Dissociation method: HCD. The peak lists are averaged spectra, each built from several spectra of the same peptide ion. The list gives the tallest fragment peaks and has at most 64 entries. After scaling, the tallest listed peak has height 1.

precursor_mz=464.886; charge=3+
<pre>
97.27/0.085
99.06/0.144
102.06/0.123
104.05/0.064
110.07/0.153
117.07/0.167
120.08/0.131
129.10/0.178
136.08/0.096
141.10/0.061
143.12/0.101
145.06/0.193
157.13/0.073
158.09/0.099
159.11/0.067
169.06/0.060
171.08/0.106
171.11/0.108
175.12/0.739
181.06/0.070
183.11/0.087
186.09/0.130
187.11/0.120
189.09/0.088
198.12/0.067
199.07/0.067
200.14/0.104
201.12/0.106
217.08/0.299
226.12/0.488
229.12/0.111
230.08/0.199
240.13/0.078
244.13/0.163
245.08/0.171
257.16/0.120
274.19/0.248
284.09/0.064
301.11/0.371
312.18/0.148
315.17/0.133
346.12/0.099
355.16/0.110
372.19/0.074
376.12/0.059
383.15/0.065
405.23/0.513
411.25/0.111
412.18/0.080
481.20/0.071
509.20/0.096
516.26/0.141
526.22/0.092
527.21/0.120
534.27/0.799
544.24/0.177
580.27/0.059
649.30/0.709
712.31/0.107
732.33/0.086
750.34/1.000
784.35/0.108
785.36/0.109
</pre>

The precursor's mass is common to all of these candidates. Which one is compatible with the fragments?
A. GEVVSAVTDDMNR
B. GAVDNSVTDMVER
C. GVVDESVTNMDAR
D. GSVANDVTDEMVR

Candidate D: GSVANDVTDEMVR.

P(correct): 99%
Marked peaks:
175.12,y1
274.19,y2
405.23,y3
534.27,y4
649.30,y5
750.34,y6
145.06,b2
244.13,b3
315.17,b4
544.24,b6
158.09,y1-NH3
257.16,y2-NH3
516.26,y4-H2O
732.33,y6-H2O
226.12,b3-H2O
412.18,b5-NH3
526.22,b6-H2O
527.21,b6-NH3
117.07,a2
143.12,int. VA-CO
159.11,int. SV-CO
171.11,int. VA
183.11,int. VT-H2O
186.09,int. AN
187.11,int. SV
189.09,int. TD-CO
199.07,int. TD-H2O
201.12,int. VT
217.08,int. TD
230.08,int. ND
245.08,int. DE
301.11,int. AND
346.12,int. TDE
372.19,int. SVAN
376.12,int. DEM
102.06,immonium E
104.05,immonium M